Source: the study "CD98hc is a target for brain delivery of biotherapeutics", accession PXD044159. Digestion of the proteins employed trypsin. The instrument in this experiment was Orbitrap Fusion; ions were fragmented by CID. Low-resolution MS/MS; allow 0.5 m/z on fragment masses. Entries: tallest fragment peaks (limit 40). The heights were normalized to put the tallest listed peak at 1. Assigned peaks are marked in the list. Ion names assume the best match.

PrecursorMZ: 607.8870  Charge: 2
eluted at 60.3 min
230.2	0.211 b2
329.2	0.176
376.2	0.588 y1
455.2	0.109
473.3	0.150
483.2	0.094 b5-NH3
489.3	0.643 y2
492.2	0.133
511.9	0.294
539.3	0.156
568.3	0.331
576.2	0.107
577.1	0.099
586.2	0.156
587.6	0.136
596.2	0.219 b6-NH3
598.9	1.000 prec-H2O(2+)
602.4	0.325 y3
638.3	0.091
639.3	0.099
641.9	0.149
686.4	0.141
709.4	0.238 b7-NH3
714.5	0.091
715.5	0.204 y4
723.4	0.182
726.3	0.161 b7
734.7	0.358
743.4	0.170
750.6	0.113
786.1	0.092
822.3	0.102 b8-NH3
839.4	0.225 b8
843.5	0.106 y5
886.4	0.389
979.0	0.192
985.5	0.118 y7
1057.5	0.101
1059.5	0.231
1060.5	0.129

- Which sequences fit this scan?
  QTAAQLILK[TMT6plex] (99%)

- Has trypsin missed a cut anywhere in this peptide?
  Count: 0.

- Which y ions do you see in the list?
  y1, y2, y3, y4, y5 and y7.